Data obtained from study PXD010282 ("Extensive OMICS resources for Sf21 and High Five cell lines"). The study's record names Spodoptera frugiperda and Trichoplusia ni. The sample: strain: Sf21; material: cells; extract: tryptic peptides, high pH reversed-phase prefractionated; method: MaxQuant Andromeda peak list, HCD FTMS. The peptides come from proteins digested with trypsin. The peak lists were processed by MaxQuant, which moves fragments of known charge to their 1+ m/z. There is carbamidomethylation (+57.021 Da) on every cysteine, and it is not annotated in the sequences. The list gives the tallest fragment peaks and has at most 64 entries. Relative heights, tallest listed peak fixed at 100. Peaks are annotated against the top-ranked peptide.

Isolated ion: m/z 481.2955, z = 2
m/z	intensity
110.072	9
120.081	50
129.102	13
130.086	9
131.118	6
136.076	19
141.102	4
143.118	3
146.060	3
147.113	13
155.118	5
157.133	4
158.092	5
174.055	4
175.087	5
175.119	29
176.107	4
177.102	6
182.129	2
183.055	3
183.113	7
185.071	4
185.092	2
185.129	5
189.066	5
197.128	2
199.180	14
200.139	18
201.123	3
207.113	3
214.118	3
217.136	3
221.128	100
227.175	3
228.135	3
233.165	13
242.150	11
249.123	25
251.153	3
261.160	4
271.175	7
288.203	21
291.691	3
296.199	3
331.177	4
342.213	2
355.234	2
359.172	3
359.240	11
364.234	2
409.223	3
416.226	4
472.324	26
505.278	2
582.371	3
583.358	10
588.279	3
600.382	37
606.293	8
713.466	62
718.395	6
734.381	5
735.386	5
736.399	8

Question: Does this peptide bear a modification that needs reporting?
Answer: No modifications to list.

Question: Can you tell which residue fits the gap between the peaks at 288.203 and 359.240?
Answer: The difference is 71.037, which corresponds to alanine (A), residue mass 71.037.

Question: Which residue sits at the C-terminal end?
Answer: That is arginine (R).

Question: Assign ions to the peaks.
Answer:
120.081	imm(F)
157.133	int. LA-CO
158.092	y1-NH3
175.119	y1
185.129	int. LA
221.128	a2
233.165	int. FL-CO
242.150	int. LQ
249.123	b2
261.160	int. FL
271.175	y2-NH3
288.203	y2
342.213	y3-NH3
355.234	int. LQL
359.240	y3
472.324	y4
583.358	y5-NH3
600.382	y5
713.466	y6

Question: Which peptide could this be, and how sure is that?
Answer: TFLQLALR (99%)

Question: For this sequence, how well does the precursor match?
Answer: Referenced to the computed m/z of 481.2951, the error is +0.8 ppm.

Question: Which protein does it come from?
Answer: Uncharacterized protein LOC118276972 (LOC118276972, A0A9R0EQR7, Spodoptera frugiperda), residues 456 to 463; number of other genes with the same peptide: 1.